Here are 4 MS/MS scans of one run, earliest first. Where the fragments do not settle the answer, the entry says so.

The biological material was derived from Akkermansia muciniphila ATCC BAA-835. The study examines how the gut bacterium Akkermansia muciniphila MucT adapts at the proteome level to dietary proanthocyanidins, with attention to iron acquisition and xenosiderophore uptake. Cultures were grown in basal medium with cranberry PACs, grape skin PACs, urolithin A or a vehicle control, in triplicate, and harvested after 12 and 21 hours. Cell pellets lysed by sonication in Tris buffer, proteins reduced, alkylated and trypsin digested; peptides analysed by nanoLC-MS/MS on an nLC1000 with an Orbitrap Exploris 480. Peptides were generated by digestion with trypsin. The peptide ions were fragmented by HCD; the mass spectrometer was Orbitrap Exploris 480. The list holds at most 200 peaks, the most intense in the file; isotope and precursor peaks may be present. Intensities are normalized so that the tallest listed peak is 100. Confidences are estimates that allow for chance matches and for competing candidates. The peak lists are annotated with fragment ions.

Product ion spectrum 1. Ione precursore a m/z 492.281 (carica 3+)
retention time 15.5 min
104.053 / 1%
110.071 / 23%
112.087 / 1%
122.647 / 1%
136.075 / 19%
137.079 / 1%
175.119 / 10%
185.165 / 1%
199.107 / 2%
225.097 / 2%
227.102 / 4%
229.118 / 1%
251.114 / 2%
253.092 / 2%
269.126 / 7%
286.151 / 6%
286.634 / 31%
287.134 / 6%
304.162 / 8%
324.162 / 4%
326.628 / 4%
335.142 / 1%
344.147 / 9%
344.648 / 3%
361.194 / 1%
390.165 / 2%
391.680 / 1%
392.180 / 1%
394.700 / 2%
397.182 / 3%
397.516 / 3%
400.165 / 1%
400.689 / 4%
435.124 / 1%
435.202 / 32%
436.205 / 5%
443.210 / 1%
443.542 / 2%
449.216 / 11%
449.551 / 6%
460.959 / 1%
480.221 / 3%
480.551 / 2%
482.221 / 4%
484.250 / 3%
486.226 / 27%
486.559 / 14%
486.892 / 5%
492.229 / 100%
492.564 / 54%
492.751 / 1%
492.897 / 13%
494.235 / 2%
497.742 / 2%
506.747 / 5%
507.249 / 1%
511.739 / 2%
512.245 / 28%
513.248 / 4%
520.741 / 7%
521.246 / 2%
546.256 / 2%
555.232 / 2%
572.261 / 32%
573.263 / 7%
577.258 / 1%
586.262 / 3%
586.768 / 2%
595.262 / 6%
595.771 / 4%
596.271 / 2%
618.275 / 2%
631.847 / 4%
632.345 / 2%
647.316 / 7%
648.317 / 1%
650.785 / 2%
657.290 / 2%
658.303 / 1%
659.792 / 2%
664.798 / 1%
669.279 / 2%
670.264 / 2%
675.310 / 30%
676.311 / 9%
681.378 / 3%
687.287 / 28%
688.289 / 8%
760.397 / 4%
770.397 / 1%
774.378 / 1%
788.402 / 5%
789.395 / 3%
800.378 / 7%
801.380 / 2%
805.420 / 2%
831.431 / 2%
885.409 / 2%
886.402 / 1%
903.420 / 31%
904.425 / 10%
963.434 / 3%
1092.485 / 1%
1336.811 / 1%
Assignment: unidentified
A peptide near this m/z would explain some peaks: ERPEYLDHMER, charge 3, m/z 492.23; its peaks: 175.12 y1, 286.15 b2, 304.16 y2, 435.20 y3, 512.25 b4, 572.26 y4, 675.31 b5, 687.29 y5, 800.38 y6, 903.42 b7, 963.43 y7, 1092.49 y8

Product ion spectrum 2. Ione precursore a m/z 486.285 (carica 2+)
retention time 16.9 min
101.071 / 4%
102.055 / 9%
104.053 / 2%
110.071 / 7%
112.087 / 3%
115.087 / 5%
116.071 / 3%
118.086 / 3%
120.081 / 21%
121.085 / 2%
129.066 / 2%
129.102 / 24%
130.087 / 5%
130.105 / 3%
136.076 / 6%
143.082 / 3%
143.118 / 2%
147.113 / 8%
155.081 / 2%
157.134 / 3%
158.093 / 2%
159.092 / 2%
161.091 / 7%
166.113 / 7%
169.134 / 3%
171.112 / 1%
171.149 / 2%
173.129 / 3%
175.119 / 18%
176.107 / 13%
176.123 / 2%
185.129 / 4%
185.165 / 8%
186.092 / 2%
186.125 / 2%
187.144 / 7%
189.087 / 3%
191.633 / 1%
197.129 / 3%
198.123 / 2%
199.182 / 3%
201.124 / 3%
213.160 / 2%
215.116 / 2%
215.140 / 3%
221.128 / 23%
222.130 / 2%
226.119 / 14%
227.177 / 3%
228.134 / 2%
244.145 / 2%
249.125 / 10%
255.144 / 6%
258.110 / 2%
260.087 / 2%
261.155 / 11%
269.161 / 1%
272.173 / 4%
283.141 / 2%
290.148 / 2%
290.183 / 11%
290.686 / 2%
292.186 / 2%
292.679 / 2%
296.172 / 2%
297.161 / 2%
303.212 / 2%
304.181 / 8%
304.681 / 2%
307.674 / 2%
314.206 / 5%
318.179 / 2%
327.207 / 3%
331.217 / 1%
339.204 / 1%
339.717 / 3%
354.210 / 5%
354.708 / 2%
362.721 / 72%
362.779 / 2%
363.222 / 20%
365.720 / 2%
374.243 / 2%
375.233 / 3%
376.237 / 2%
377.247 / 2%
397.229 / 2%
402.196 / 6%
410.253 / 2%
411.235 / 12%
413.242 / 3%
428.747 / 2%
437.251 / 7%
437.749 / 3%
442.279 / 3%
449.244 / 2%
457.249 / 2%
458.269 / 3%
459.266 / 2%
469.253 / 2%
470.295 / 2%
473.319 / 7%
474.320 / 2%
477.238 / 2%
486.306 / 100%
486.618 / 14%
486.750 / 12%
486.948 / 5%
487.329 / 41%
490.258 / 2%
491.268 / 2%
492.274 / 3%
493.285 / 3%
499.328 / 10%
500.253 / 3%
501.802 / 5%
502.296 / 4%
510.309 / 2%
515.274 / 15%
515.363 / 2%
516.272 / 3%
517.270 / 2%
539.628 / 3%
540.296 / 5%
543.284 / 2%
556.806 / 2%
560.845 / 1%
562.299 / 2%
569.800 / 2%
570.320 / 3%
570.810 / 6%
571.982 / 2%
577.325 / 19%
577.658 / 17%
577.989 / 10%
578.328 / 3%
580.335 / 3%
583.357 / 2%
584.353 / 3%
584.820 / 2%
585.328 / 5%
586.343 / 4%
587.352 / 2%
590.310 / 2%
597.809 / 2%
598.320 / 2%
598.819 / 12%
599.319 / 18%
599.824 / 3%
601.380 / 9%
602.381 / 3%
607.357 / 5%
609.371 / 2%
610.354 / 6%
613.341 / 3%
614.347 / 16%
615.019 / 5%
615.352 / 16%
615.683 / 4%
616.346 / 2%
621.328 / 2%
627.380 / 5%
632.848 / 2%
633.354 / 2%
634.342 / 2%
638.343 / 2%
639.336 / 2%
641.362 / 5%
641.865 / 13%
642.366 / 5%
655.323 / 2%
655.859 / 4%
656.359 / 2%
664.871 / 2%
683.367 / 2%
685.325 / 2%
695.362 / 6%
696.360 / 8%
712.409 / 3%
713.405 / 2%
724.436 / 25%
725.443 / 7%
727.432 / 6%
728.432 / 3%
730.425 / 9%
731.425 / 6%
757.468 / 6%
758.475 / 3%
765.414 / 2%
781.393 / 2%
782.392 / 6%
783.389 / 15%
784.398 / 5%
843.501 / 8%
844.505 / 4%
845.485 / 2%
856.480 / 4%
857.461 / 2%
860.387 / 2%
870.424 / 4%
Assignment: unknown

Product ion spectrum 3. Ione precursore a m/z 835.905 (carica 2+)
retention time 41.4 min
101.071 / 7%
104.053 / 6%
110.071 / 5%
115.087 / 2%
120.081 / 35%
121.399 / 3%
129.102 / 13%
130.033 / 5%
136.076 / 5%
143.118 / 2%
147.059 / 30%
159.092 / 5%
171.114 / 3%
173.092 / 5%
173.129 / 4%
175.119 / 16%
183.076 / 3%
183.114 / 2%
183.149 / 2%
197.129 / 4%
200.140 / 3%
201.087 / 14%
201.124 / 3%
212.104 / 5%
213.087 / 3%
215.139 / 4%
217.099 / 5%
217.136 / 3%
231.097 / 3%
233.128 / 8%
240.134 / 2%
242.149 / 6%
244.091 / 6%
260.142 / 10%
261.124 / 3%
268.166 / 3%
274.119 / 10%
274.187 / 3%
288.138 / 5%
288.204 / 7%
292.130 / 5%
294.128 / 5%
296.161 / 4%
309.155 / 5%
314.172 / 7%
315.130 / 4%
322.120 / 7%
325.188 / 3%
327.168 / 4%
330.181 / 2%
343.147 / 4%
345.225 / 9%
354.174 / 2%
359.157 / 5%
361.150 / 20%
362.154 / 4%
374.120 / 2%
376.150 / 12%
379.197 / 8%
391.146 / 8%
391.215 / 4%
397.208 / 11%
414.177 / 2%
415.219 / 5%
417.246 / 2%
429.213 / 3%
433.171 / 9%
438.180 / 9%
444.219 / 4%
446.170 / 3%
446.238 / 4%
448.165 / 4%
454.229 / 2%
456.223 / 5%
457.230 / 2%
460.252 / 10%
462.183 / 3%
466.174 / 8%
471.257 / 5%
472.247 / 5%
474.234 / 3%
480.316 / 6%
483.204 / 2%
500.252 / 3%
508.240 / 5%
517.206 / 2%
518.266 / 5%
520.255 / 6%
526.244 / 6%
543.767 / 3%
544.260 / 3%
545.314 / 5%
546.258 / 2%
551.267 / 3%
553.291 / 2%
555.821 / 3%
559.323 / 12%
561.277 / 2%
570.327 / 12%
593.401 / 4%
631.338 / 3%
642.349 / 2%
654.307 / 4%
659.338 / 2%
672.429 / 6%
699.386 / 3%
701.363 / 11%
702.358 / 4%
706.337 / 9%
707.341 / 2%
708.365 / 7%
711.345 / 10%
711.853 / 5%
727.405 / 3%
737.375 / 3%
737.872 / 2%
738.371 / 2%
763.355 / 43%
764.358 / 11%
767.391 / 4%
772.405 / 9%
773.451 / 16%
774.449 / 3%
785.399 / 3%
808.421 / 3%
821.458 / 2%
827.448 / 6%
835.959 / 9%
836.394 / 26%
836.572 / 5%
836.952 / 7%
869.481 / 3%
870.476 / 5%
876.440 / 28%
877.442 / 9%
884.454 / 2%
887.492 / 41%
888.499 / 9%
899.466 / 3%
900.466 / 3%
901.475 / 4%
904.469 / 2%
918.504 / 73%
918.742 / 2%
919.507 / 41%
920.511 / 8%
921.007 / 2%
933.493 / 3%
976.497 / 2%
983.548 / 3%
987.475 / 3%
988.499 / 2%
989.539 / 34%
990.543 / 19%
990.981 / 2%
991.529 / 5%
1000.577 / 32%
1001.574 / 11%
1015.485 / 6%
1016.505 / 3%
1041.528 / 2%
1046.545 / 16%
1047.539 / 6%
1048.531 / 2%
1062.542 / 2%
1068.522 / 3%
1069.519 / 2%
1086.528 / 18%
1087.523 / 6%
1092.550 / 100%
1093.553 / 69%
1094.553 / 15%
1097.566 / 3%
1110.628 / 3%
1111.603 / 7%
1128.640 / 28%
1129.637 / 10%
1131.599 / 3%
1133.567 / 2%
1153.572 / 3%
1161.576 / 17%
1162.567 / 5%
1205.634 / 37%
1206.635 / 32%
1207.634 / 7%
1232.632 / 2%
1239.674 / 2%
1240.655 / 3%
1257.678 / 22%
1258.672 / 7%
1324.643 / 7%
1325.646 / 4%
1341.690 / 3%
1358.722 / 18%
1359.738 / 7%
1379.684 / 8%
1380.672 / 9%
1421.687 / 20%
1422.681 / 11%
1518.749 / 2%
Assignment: not identified
A peptide near this m/z would explain some peaks: EALTEQLNTIVDAVR, charge 2, m/z 836.45; its peaks: 175.12 y1, 201.09 b2, 274.19 y2, 314.17 b3, 345.23 y3, 415.22 b4, 460.25 y4, 544.26 b5, 559.32 y5, 773.45 y7, 785.40 b7, 887.49 y8, 1000.58 y9, 1128.64 y10, 1257.68 y11, 1358.72 y12

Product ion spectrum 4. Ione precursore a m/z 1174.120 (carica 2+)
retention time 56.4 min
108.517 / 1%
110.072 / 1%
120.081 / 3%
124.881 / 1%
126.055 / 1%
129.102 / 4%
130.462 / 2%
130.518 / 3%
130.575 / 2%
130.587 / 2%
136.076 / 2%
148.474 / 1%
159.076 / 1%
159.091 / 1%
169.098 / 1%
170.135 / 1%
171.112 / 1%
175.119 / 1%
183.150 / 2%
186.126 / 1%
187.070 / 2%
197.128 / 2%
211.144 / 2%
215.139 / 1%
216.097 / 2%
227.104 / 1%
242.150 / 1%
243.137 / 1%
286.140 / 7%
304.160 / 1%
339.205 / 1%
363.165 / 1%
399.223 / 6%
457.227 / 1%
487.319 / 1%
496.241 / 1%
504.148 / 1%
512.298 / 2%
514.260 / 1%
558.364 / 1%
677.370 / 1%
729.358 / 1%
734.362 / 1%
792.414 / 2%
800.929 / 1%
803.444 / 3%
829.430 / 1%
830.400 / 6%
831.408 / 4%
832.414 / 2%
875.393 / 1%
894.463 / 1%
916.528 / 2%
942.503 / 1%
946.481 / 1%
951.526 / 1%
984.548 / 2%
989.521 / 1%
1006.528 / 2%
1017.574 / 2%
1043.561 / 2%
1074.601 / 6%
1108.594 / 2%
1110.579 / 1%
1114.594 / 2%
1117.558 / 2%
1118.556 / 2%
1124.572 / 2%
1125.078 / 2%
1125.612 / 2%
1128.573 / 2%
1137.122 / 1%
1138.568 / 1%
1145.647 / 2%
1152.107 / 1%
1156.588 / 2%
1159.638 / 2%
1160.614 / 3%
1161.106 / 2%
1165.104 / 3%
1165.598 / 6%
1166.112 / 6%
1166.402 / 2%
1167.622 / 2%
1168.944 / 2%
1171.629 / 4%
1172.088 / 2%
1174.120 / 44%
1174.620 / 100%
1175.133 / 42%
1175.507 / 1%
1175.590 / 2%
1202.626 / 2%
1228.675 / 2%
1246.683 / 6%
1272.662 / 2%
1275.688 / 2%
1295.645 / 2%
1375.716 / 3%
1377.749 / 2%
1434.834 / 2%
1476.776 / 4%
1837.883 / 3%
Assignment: no confident match
A peptide near this m/z would explain some peaks: DAVLIDDMTETAGTLCAAANILK, charge 2, m/z 1175.09; its peaks: 187.07 b2, 286.14 b3, 399.22 b4, 558.36 y5, 803.44 y8, 916.53 y9, 1017.57 y10, 1074.60 y11, 1246.68 y13, 1476.78 y15